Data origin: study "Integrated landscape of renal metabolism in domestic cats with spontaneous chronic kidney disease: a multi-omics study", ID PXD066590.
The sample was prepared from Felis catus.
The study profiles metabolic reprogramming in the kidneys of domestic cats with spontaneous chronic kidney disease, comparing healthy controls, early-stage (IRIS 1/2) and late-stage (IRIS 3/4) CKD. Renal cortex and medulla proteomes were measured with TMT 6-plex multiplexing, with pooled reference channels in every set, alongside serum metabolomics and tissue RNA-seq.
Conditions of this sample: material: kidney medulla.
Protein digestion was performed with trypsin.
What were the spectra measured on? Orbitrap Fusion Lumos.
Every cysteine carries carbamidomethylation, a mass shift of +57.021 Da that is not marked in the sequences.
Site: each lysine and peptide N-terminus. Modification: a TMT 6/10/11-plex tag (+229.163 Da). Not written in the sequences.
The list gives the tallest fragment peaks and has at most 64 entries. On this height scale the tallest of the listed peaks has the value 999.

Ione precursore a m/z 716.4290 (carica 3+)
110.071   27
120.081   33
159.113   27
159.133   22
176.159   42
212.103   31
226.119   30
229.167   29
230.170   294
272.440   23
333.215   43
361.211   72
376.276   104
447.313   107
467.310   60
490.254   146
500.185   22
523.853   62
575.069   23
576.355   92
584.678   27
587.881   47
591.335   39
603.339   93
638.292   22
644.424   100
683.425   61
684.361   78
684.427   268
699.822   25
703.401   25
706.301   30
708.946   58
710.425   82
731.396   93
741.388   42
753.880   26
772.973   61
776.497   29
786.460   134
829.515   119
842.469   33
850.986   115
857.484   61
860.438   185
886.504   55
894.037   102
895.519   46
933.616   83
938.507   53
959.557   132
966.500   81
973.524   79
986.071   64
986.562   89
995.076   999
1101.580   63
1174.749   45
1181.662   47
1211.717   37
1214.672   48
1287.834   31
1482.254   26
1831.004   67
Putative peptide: MEIQEIQLKEAK (tentative) or MELQEIQLKEAK (tentative)
Leucine and isoleucine cannot be told apart here.
Assigned peaks, taking the likeliest candidate: y1 376.276, y2 447.313, y3 576.355, y4 933.616, y4^2 467.310, y5^2 523.853, y6 1174.749, y6^2 587.881, y7 1287.834, y7^2 644.424, y8^2 708.946, y9^2 772.973, y10^2 829.515, y11^2 894.037, b1 361.211, b2 490.254, b3 603.339, b4 731.396, b5 860.438, b6 973.524, b7 1101.580, b8 1214.672, b9^2 786.460, b10^2 850.986, b11^2 886.504, b10-NH3^2 842.469, a1 333.215, a4 703.401, precursor-H2O^3 710.425, whole tag 230.170